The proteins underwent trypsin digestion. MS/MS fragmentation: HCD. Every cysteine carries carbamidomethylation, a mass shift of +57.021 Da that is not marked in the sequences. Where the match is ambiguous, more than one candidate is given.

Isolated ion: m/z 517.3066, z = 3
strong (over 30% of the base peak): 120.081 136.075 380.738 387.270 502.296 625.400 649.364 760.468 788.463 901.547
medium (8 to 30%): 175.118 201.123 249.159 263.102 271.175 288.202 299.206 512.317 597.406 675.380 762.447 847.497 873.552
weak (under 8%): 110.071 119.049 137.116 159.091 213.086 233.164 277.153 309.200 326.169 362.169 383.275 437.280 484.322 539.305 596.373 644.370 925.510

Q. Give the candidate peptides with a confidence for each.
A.
1) LLRELYLFDVLR (secure, 99%)

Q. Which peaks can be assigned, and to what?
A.
120.081: Imm-F
136.075: Imm-Y
175.118: y1
249.159: internal LY-CO
263.102: internal FD
271.175: y2-NH3
277.153: internal LY
288.202: y2
362.169: internal FDV
383.275: b3
387.270: y3
484.322: a4
502.296: y4
512.317: b4
597.406: a5
625.400: b5
649.364: y5
760.468: a6
762.447: y6
788.463: b6
873.552: a7
901.547: b7
925.510: y7

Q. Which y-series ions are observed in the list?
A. y1, y2, y3, y4, y5, y6 and y7.

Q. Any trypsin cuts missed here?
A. Missed cleavages: 1; C-terminal to R3.

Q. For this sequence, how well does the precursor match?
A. Against the calculated m/z of 517.3082, the error is -3.1 ppm.

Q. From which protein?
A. Asparagine synthetase [glutamine-hydrolyzing] (ASNS, P08243), residues 393 to 404.